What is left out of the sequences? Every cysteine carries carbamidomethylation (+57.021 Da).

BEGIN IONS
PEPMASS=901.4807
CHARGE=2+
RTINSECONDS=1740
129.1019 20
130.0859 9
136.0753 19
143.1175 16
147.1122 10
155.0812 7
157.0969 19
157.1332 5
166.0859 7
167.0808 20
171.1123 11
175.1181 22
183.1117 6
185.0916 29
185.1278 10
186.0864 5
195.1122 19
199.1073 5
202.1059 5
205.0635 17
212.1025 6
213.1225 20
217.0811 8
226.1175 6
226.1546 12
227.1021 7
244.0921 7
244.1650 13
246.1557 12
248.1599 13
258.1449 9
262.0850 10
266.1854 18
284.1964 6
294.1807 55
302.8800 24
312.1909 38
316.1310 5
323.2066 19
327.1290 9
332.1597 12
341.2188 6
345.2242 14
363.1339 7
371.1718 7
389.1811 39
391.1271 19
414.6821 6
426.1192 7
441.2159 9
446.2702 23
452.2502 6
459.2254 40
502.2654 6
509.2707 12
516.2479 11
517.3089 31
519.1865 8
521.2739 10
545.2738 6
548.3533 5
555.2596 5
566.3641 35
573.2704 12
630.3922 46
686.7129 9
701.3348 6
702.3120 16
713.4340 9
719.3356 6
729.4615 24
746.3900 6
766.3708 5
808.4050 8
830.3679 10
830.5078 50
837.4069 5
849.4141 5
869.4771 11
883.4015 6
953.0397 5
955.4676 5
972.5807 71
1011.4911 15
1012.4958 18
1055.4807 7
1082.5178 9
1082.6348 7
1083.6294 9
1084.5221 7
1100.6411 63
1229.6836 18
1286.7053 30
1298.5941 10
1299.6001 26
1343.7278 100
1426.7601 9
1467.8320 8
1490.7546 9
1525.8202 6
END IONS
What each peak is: none made
Best candidate: unidentified

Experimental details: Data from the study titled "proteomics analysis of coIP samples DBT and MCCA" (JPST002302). The sample is from Mus musculus. Co-immunoprecipitation proteomics from mouse hearts to examine interaction partners of BCKDH complex component DBT and of MCCA in wild type versus mitolnc-deficient mice. Specific antibody pull-downs are compared with IgG control pull-downs, with three biological replicates per group, each analysed as several runs. Protease: trypsin. MS2 spectra: HCD, acquired on Q Exactive.